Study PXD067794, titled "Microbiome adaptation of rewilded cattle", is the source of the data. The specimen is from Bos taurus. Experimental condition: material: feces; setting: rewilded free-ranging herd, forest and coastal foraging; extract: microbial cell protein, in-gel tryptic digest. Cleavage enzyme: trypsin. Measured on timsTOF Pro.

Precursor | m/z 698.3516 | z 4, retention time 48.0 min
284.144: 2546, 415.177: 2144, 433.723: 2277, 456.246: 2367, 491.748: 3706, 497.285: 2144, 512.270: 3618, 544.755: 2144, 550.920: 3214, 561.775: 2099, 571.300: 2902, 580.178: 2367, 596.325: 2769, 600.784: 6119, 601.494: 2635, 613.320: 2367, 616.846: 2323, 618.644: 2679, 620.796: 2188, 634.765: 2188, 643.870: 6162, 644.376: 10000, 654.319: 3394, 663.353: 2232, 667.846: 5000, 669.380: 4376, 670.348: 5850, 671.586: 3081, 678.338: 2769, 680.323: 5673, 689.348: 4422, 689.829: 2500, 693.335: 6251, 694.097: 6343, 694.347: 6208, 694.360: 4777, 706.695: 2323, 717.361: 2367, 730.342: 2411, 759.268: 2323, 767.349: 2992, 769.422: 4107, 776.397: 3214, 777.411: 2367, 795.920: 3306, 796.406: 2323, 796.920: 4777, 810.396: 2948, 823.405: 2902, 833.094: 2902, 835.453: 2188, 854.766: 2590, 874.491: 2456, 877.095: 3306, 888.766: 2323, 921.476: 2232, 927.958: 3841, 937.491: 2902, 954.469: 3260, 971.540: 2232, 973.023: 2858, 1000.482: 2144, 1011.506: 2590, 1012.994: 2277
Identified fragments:
y5	613.320
y6	670.348
y7	769.422
y10++	600.784
y17+++	618.644
y19+++	694.360
b7	937.491
b14++	795.920
b17++	1011.506
y8-H2O++	433.723
precursor-NH3++++	694.097
precursor-NH3++++ isotope	694.347
Likeliest peptide: YFRDQVKPIADSLGW[+15.9949]NDVGDHLTK, 0.35
Precursor neutral mass: 2789.377 Da